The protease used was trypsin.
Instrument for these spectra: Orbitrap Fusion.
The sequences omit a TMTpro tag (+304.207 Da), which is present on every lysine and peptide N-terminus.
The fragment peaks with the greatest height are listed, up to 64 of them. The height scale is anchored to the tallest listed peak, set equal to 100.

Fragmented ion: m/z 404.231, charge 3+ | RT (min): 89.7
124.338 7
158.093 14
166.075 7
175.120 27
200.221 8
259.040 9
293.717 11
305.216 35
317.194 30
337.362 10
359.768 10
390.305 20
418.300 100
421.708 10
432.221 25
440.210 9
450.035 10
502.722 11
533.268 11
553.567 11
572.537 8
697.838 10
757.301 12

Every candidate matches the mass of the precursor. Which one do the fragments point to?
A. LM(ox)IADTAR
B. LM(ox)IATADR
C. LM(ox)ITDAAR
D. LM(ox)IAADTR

LM(ox)ITDAAR (C). Matching b and y ions: 3 for A, 3 for B, 5 for C and 3 for D.

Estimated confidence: firm, 99%
Peak labels: 418.300: b1, 305.216: tag ion, 317.194: y3, 175.120: y1, 432.221: y4, 390.305: a1, 158.093: y1-NH3, 533.268: y5